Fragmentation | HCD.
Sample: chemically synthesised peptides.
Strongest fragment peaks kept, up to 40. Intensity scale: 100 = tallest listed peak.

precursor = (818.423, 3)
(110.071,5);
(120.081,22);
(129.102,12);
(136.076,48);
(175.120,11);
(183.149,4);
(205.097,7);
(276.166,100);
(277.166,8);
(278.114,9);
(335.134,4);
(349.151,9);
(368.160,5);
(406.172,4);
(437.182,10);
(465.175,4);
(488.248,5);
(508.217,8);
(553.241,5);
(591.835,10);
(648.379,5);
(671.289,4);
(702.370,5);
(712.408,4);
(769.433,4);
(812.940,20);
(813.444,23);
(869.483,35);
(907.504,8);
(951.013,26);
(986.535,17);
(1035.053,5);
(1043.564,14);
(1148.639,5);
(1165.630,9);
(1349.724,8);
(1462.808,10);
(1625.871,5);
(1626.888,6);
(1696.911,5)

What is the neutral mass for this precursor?
2452.247 Da, found by subtracting 1.00728 from the m/z and multiplying the difference by 3.

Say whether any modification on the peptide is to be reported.
No.

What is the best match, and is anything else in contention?
1) FGYNAYLSNQLPLNRTIPDTR, confident, 99%

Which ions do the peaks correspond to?
175.120 y1, 276.166 y2, 488.248 y4, 702.370 y6, 591.835 y10 2+, 648.379 y11 2+, 712.408 y12 2+, 769.433 y13 2+, 812.940 y14 2+, 869.483 y15 2+, 951.013 y16 2+, 986.535 y17 2+, 1043.564 y18 2+, 205.097 b2, 368.160 b3, 553.241 b5, 1165.630 y10-NH3, 1035.053 y18-NH3 2+, 465.175 b4-NH3, 278.114 int. YN, 335.134 int. GYN, 349.151 int. YNA, 406.172 int. GYNA, 120.081 immonium F, 136.076 immonium Y, 813.444 y14 2+ M+1

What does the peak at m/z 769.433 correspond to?
The peak at m/z 769.433 comes from y13 2+, that is, the last 13 residues (NQLPLNRTIPDTR), charge 2+.

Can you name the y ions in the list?
y1, y2, y4, y6, y10, y11, y12, y13, y14, y15, y16, y17 and y18.